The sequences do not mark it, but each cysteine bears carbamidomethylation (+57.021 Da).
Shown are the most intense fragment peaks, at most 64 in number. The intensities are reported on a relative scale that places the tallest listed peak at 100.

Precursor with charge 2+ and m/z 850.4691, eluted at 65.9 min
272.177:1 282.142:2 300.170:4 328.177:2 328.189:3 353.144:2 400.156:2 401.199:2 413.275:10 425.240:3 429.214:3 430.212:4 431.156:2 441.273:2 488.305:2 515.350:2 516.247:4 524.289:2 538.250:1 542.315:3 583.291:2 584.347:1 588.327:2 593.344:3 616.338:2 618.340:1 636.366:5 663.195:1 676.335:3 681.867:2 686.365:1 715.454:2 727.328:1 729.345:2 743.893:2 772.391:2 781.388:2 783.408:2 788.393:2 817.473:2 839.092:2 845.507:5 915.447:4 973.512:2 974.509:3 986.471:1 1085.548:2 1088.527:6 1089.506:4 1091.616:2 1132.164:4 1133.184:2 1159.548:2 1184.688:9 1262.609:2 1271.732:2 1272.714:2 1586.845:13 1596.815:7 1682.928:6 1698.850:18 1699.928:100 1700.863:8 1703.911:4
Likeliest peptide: IWESPELSAELGLKK [0.90]
PTMs: none
Monoisotopic mass: 1698.9192 Da
Mass error: +2.6 ppm
Explained intensity: 48%
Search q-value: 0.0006
From protein: Acetyl-CoA C-acetyltransferase (SAMN05444388_104264, A0A1M5MQS3)
Location: 348-362
Order not shown by the fragments: P5-L7, S8-K15
What each peak is: [(272.177, "a2"), (300.170, "b2"), (429.214, "b3"), (516.247, "b4"), (636.366, "y12++"), (845.507, "y8"), (1184.688, "y11"), (1271.732, "y12"), (1586.845, "y14"), (1699.928, "prec")]

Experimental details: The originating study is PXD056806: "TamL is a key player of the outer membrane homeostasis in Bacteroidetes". The sample originates from Flavobacterium johnsoniae. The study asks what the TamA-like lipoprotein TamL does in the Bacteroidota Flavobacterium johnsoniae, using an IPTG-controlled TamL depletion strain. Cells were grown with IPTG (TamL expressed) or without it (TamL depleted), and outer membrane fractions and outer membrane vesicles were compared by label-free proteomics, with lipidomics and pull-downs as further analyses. The sample: medium: CYE medium. Digestion of the proteins employed trypsin. Tandem mass spectra were obtained on timsTOF Pro.